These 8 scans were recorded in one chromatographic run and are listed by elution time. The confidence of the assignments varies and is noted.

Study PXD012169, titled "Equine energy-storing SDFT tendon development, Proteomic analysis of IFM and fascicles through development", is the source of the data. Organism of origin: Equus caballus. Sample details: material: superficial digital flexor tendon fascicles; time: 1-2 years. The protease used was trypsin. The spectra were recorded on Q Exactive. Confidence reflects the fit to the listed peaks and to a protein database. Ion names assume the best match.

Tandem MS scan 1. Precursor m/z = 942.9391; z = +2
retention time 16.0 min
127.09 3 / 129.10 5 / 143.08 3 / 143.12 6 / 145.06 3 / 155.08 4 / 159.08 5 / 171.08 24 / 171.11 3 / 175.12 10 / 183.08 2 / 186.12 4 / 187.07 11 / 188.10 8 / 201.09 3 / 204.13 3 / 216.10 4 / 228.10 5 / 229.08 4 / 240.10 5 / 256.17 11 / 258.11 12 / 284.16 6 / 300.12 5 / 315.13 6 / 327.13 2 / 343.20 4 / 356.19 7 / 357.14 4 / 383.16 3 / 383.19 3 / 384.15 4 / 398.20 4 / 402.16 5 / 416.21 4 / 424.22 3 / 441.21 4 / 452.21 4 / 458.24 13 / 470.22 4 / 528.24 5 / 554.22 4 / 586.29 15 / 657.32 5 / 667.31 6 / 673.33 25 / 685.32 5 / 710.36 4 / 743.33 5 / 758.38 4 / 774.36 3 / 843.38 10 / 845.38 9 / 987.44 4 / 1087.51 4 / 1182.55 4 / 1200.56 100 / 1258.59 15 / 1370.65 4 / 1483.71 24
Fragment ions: 127.09 is int. PG-CO, 143.08 is int. P(ox)G-CO, 143.12 is int. GI-CO, 145.06 is int. GS, 155.08 is int. PG, 159.08 is a2, 171.08 is int. P(ox)G, 171.11 is int. GI, 175.12 is y1, 183.08 is int. EA-H2O, 186.12 is int. GK, 187.07 is b2, 201.09 is int. EA, 216.10 is int. AGS, 228.10 is int. P(ox)GG, 240.10 is b3-H2O, 258.11 is b3, 284.16 is int. P(ox)GI, 315.13 is b4, 356.19 is int. P(ox)GGK, 384.15 is b5-H2O, 402.16 is b5, 441.21 is y4-NH3, 458.24 is y4, 528.24 is int. P(ox)GGKGD, 554.22 is b7-H2O, 657.32 is y14^2+, 667.31 is b8-H2O, 673.33 is y7, 685.32 is b8, 845.38 is y9, 1087.51 is y12, 1182.55 is y13-H2O, 1200.56 is y13, 1483.71 is y16
Top hit: GEAGSP(ox)GIP(ox)GGKGDSGAPGER (prob. 0.75); alternatively anything else (prob. 0.25)

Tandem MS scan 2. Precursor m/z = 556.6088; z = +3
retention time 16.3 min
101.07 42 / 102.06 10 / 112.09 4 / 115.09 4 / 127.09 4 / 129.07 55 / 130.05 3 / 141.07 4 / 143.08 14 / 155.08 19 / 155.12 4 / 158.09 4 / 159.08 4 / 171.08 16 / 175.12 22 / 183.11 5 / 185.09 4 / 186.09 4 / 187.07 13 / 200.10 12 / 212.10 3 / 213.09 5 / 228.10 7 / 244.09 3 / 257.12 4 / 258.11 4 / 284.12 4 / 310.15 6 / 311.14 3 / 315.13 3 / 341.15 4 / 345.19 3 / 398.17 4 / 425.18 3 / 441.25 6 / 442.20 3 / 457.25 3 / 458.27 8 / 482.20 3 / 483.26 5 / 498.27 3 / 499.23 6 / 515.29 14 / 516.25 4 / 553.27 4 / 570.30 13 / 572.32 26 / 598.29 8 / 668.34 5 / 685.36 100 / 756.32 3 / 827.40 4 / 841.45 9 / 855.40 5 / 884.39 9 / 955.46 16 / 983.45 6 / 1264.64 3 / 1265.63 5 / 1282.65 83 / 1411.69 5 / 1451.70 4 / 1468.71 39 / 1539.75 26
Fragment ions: 101.07 is a2, 102.06 is E immonium, 112.09 is R-NH3 immonium, 115.09 is int. AA-CO, 129.07 is b2, 143.08 is int. AA, 158.09 is y1-NH3, 159.08 is int. GE-CO, 171.08 is int. P(ox)G, 175.12 is y1, 187.07 is int. GE, 200.10 is b3, 228.10 is int. P(ox)GG, 257.12 is b4, 258.11 is int. AGE, 341.15 is int. P(ox)GGP(ox), 398.17 is int. P(ox)GGP(ox)G, 441.25 is y4-NH3, 442.20 is int. P(ox)GRD, 458.27 is y4, 498.27 is y5-NH3, 499.23 is int. P(ox)GRDG, 515.29 is y5, 572.32 is y6, 598.29 is int. P(ox)GRDGV, 668.34 is y7-NH3, 685.36 is y7, 841.45 is y9, 884.39 is b10, 955.46 is a11, 983.45 is b11, 1264.64 is y13-H2O, 1265.63 is y13-NH3, 1282.65 is y13, 1411.69 is y14, 1451.70 is y15-NH3, 1468.71 is y15, 1539.75 is y16
Top hit: GAAGEP(ox)GRDGVP(ox)GGP(ox)GIR (prob. 0.70); alternatively anything else (prob. 0.30)

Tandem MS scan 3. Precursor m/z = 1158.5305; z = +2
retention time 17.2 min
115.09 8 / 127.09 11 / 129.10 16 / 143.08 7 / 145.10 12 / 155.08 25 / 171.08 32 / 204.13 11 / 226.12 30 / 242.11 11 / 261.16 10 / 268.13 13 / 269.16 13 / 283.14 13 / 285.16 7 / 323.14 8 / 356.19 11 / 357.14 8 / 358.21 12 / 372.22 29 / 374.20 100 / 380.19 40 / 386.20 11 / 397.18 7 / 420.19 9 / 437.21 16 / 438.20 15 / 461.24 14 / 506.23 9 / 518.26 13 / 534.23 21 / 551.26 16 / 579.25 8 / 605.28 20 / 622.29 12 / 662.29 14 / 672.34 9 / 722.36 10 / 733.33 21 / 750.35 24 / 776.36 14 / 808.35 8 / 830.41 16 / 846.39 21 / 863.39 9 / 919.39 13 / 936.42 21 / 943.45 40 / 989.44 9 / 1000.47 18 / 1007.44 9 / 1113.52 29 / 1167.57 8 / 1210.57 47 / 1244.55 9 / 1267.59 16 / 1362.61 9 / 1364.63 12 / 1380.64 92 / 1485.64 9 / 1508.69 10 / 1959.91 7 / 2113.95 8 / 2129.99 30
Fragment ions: 127.09 is int. PG-CO, 129.10 is y1-H2O, 143.08 is int. P(ox)G-CO, 155.08 is int. PG, 171.08 is int. P(ox)G, 204.13 is y2, 226.12 is int. PQ, 242.11 is int. GAP(ox), 261.16 is y3, 268.13 is int. P(ox)GP, 283.14 is int. GPQ, 323.14 is b4-H2O, 356.19 is y4-H2O, 374.20 is y4, 380.19 is int. PGPQ, 397.18 is int. PQGN, 420.19 is b5-H2O, 437.21 is int. PGPQG, 438.20 is b5, 461.24 is y5, 518.26 is y6, 551.26 is int. PGPQGN, 605.28 is y7, 808.35 is b9, 846.39 is y10, 919.39 is b11-NH3, 936.42 is b11, 943.45 is y11, 1000.47 is y12, 1113.52 is y13, 1210.57 is y14, 1267.59 is y15, 1380.64 is y16, 1508.69 is y18, 2129.99 is y25
Top hit: GEPGPQGNAGAP(ox)GPP(ox)GPP(ox)GASGSP(ox)GGK (prob. 0.75); alternatively anything else (prob. 0.25)

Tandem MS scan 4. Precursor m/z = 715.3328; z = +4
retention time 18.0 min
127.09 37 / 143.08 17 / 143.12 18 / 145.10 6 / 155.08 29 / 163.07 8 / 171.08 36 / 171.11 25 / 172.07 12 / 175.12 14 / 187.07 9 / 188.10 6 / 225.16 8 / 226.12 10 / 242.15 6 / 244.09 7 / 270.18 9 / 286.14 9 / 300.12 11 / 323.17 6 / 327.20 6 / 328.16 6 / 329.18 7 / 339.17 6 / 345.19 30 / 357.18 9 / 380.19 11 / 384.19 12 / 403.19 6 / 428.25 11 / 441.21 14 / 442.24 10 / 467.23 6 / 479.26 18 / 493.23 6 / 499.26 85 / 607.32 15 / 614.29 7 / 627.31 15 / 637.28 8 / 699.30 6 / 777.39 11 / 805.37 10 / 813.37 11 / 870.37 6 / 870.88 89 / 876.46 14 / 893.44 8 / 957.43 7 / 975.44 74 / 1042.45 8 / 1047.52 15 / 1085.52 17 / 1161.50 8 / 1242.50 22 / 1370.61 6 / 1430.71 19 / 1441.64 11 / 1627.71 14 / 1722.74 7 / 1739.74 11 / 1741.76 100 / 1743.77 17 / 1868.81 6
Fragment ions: 127.09 is a2, 143.08 is int. P(ox)G-CO, 143.12 is int. AV-CO, 155.08 is b2, 171.08 is int. P(ox)G, 171.11 is int. AV, 172.07 is int. NG, 175.12 is y1, 187.07 is int. GE, 226.12 is int. PGA, 300.12 is int. P(ox)GE, 323.17 is int. PPGA, 328.16 is y3-NH3, 345.19 is y3, 380.19 is b5, 384.19 is int. P(ox)GVN, 441.21 is int. P(ox)GVNG, 442.24 is y4, 479.26 is b6, 493.23 is y10^2+, 499.26 is y5, 607.32 is b8, 614.29 is y6, 777.39 is b10, 870.88 is y18^2+, 876.46 is b11, 1042.45 is y11, 1047.52 is b13, 1370.61 is y14, 1441.64 is y15, 1627.71 is y17, 1722.74 is y18-H2O, 1868.81 is y20
Top hit: GPPGAVGAP(ox)GVNGAP(ox)GEAGRDGNP(ox)GSDGPP(ox)GR (prob. 0.70); alternatively anything else (prob. 0.30)

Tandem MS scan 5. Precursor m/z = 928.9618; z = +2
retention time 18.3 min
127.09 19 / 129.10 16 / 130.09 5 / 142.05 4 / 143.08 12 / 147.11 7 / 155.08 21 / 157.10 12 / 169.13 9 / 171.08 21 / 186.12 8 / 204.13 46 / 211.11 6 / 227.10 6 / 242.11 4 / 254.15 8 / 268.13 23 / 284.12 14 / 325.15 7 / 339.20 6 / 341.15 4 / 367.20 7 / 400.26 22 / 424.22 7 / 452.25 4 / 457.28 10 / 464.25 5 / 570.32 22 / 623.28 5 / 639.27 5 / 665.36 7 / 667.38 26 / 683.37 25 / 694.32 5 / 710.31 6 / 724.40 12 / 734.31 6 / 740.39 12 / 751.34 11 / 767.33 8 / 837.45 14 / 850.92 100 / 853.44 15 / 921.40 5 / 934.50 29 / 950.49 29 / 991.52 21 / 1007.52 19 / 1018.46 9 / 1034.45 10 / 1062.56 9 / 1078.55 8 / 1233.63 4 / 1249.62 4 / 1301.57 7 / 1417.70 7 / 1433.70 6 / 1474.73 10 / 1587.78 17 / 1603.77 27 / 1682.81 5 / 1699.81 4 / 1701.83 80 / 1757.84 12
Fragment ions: 127.09 is int. GP-CO, 129.10 is a2, 130.09 is y1-NH3, 143.08 is int. P(ox)G-CO, 147.11 is y1, 155.08 is int. GP, 157.10 is b2, 171.08 is int. P(ox)G, 186.12 is y2-H2O, 204.13 is y2, 211.11 is int. PP(ox), 227.10 is int. P(ox)P(ox), 242.11 is int. GPS, 254.15 is b3, 268.13 is int. GPP(ox), 284.12 is int. P(ox)GP(ox), 325.15 is int. GPP(ox)G, 339.20 is a4, 341.15 is int. GP(ox)P(ox)G, 367.20 is b4, 400.26 is y4, 424.22 is b5, 457.28 is y5, 570.32 is y6, 683.37 is y7, 740.39 is y8, 850.92 is y19^2+, 853.44 is y9, 950.49 is y10, 1007.52 is y11, 1078.55 is y12, 1249.62 is y14, 1433.70 is y16, 1603.77 is y18, 1682.81 is y19-H2O, 1757.84 is y20
Top hit: VGPP(ox)GPSGNAGPP(ox)GP(ox)P(ox)GPVGK (prob. 0.50); alternatively VGPP(ox)GPSGNAGP(ox)P(ox)GPP(ox)GPVGK (prob. 0.10); alternatively VGPP(ox)GP(ox)SGNAGPP(ox)GPP(ox)GPVGK (prob. 0.05); alternatively anything else (prob. 0.35)

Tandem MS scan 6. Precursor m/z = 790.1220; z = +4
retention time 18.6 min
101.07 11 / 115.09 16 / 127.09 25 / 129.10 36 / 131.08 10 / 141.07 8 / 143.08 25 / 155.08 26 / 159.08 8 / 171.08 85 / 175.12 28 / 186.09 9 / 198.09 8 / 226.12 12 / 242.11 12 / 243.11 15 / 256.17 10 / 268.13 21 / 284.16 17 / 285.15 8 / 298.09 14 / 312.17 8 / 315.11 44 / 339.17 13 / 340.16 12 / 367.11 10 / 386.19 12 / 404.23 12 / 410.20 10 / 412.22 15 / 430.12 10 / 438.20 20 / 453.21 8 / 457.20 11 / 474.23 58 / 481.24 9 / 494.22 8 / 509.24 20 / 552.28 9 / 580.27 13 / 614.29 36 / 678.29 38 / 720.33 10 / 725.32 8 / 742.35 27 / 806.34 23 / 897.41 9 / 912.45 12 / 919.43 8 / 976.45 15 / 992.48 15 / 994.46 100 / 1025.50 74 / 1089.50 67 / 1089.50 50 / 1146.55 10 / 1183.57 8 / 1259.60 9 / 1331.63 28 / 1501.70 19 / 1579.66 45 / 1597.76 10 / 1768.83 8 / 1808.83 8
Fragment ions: 101.07 is Q immonium, 175.12 is y1, 186.09 is b3, 226.12 is int. AGP, 242.11 is int. GAP(ox), 243.11 is b4, 268.13 is int. GPP(ox), 284.16 is int. P(ox)GL, 312.17 is a5, 339.17 is int. AGPP(ox), 340.16 is b5, 410.20 is int. PAGAP(ox), 412.22 is int. P(ox)GLQ, 438.20 is int. P(ox)GPP(ox)G, 453.21 is b6, 457.20 is y4-NH3, 474.23 is y4, 494.22 is int. PP(ox)GPE, 509.24 is b13-H2O^2+, 614.29 is y6-CH4SO, 678.29 is y6, 742.35 is b19-H2O^2+, 806.34 is y7, 912.45 is y9-CH4SO, 919.43 is y8, 976.45 is y9, 1025.50 is y10-CH4SO, 1089.50 is y10, 1183.57 is y12-CH4SO, 1331.63 is b17, 1501.70 is b19, 1768.83 is b22, 1808.83 is y19-H2O
Top hit: GGAGPP(ox)GPEGGKGPAGAP(ox)GPP(ox)GAAGTP(ox)GLQGM(ox)P(ox)GER (prob. 0.35); alternatively anything else (prob. 0.65)

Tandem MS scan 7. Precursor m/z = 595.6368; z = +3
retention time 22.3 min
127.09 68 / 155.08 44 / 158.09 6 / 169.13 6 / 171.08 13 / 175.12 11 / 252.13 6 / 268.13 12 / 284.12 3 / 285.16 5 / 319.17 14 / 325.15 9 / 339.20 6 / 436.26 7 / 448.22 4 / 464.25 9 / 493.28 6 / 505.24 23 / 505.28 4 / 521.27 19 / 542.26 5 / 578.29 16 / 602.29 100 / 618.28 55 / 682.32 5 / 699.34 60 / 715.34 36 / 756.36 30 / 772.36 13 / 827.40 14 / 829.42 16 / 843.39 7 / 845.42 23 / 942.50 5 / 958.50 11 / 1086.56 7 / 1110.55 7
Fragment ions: 127.09 is a2, 155.08 is b2, 158.09 is y1-NH3, 171.08 is int. P(ox)G, 175.12 is y1, 252.13 is int. GPP, 268.13 is b3, 284.12 is int. PGE, 319.17 is y3, 325.15 is b4, 339.20 is int. LAGP, 448.22 is y4, 464.25 is int. PP(ox)GPV, 493.28 is a6, 505.24 is y5, 521.27 is b6, 578.29 is b7, 602.29 is y6, 682.32 is y7-NH3, 699.34 is y7, 756.36 is y8, 827.40 is y9, 845.42 is b10, 958.50 is b11, 1086.56 is b13, 1110.55 is y12
Top hit: GPP(ox)GPVGPP(ox)GLAGPPGESGR (prob. 0.65); alternatively GP(ox)PGPVGPP(ox)GLAGPPGESGR (prob. 0.05); alternatively anything else (prob. 0.30)

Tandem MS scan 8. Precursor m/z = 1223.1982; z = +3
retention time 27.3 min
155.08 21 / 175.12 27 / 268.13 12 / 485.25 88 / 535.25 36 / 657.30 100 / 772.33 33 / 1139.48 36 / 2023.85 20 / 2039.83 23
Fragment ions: nothing assigned
Top hit: no confident match